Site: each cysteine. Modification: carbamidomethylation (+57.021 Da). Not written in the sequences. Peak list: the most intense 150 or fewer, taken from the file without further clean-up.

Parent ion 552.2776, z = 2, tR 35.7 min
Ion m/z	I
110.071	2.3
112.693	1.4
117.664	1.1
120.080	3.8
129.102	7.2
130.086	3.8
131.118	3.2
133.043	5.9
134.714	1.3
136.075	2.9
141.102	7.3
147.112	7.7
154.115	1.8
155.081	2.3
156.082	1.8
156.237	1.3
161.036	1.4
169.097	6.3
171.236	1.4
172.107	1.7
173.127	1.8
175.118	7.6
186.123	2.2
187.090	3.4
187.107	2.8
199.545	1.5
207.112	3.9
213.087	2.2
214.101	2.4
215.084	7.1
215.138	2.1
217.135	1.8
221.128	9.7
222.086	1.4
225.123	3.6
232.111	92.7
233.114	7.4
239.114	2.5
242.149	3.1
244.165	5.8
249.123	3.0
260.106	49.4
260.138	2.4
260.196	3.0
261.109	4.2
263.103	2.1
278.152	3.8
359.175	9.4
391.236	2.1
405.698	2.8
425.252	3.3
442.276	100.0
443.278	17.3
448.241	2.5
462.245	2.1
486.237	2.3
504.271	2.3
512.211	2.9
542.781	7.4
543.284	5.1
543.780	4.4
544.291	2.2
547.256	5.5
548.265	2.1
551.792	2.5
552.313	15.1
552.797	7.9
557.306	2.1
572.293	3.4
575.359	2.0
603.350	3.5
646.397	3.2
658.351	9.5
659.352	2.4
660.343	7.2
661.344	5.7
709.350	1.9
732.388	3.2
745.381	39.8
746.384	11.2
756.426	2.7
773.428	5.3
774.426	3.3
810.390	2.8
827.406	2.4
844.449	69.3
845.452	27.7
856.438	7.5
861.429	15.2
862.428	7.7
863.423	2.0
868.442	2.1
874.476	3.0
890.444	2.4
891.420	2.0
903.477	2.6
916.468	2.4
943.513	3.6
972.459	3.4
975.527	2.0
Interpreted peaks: 175.118 (y1), 442.276 (y4), 557.306 (y5), 658.351 (y6), 745.381 (y7), 844.449 (y8), 943.513 (y9), 260.106 (b2), 359.175 (b3), 547.256 (b5), 425.252 (y4-17), 133.043 (a1), 232.111 (a2), 155.081 (PG internal), 169.097 (VS-18 internal), 187.107 (VS internal), 213.087 (DP internal), 233.114 (a2 iso1), 261.109 (b2 iso1), 443.278 (y4 iso1), 659.352 (y6 iso1), 746.384 (y7 iso1), 845.452 (y8 iso1)
Candidate peptides:
  CVVSTDPGLR (prob. 0.99)
PTMs: only the fixed ones
Monoisotopic mass: 1102.5441 Da
Explained intensity: 63%
Cleavages seen: 7 of 9
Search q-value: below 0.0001
Source protein: Bcl-2-related ovarian killer protein (BOK, Q9UMX3)
Protein positions: 177-186
Precursor neutral mass: 1102.541 Da
Order taken from the database: P7-L9

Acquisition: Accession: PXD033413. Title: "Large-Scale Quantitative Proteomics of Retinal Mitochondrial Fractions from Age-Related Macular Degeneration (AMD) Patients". The sample under study is from Homo sapiens. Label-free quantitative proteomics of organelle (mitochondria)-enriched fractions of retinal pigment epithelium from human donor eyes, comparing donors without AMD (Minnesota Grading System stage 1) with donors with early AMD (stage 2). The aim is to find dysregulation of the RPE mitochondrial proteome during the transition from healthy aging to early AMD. Recorded for this sample: material: retinal pigment epithelium, organelle-enriched fraction; clinical group: no AMD (Minnesota Grading System stage 1). Proteolysis: trypsin. The mass spectrometer was Orbitrap Fusion Lumos.